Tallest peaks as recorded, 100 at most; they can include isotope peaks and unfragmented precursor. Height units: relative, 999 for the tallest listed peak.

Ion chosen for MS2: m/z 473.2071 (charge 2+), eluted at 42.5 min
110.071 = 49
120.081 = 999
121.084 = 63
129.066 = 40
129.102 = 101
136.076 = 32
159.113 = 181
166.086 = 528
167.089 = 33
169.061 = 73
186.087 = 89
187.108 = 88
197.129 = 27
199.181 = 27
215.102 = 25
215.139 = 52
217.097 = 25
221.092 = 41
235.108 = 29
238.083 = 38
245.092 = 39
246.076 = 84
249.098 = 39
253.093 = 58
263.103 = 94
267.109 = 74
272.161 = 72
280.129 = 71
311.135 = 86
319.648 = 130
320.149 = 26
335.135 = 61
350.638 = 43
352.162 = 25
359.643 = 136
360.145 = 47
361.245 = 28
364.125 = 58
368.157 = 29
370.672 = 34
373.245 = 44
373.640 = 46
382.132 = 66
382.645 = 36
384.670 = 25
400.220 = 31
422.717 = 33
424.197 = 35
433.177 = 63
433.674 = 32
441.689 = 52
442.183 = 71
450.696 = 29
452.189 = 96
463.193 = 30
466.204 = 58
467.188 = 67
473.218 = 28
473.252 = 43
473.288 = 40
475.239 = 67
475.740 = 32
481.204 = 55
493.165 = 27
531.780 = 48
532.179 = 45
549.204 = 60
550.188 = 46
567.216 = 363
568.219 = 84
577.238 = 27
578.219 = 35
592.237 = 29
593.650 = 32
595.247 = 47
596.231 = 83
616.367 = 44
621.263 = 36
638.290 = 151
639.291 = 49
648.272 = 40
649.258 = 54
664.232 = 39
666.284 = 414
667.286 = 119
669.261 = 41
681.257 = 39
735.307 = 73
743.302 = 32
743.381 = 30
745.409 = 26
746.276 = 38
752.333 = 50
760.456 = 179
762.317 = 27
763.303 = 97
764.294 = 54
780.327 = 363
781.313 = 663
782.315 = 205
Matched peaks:
166.086,y1 +F
280.129,y2 +N
186.087,b2 +GQ
452.189,b4 +EH
567.216,b5 +D
666.284,b6 +V
780.327,b7 +N
263.103,y2-NH3
743.302,y6-NH3
169.061,b2-NH3
549.204,b5-H2O
550.188,b5-NH3
648.272,b6-H2O
649.258,b6-NH3
762.317,b7-H2O
763.303,b7-NH3
424.197,a4
638.290,a6
752.333,a7
187.108,int. DV-CO
215.102,int. DV
249.098,int. EH-H2O
253.093,int. HD
267.109,int. EH
352.162,int. HDV
466.204,int. HDVN
481.204,int. EHDV
110.071,imm. H
120.081,imm. F
121.084,imm. F isotope
167.089,y1 isotope
568.219,b5 isotope
639.291,a6 isotope
667.286,b6 isotope
Peptide matches:
  GQEHDVNF 95%
Modifications: none
Formula: C40H56N12O15
Share of listed intensity explained: 52%
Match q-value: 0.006
Measured neutral mass: 944.400 Da
Residues the ladder does not order: G1-Q2, E3-H4

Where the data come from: Species sampled: Homo sapiens. Experimental condition: extract: HLA-I bound peptides (immunoprecipitation). The peptides were not produced by a protease digestion step. The mass spectrometer used was Orbitrap Fusion Lumos, with HCD as the fragmentation method.